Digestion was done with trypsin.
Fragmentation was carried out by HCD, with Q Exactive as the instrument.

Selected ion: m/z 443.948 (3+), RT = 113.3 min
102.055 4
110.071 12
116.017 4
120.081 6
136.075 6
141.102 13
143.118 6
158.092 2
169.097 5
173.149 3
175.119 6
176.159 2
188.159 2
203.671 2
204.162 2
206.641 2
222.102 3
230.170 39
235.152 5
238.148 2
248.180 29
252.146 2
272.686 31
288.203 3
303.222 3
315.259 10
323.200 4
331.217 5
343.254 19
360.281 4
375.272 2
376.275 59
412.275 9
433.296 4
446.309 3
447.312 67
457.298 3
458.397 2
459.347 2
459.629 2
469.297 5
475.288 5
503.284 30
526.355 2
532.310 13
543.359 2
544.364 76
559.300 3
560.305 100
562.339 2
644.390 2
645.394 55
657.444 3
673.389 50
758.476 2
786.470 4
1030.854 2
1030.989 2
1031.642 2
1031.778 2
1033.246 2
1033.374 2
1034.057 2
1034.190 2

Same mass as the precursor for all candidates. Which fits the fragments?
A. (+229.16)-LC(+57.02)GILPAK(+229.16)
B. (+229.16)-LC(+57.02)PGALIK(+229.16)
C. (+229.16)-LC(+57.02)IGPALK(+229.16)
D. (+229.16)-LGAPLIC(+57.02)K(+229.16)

Final answer: A, (+229.16)-LC(+57.02)GILPAK(+229.16).

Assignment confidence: 0.99
Assigned peaks: 560.305 [b3], 544.364 [y3], 447.312 [y2], 376.275 [y1], 645.394 [a4], 673.389 [b4], 230.170 [intact tag], 272.686 [y3^2], 503.284 [b2], 343.254 [b1], 532.310 [a3], 141.102 [internal PA-CO], 315.259 [a1], 169.097 [internal PA], 475.288 [a2], 786.470 [b5], 657.444 [y4], 526.355 [y3-H2O], 758.476 [a5]